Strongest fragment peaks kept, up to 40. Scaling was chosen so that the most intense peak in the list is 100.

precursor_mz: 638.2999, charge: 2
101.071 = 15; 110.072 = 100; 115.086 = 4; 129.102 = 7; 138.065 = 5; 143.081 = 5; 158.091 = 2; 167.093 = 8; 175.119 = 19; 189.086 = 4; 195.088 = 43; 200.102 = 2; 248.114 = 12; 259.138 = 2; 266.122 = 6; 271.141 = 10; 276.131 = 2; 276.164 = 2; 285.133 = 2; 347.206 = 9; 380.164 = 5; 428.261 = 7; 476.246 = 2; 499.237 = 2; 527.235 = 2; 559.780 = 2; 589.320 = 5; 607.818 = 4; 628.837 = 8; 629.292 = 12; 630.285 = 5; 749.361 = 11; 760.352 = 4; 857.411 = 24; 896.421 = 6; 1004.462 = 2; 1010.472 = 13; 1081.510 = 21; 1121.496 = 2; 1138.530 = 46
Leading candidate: HGANFC[+57.0215]IEATR, probability 99%
Modified residues: carbamidomethylation on C6 | Monoisotopic mass: 1274.5826 Da | Error: +2.1 ppm | Matched intensity: 73% | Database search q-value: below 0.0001 | From protein: Lipid transfer protein (FRAAL0409, Q0RTL4) | Species: Frankia alni | Order not shown by the fragments: C6-I7
Ion assignments: {"imm. H": 110.07, "y10": 1138.53, "b2": 195.09, "y9": 1081.51, "y1": 175.12, "y8": 1010.47, "precursor-H2O 2+": 629.29, "b3-H2O": 248.11, "y6": 749.36, "y3": 347.21, "a2": 167.09, "b3": 266.12, "y7": 896.42, "b4": 380.16, "b5": 527.24, "y10-NH3": 1121.50, "y1-NH3": 158.09, "y2-NH3": 259.14, "y2": 276.16, "y4": 476.25}

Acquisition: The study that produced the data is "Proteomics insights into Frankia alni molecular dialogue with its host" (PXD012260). The sample was obtained from Frankia alni ACN14a. Recorded for this sample: strain: ACN14a. Digest: trypsin. Measurements were performed with Q Exactive as the instrument.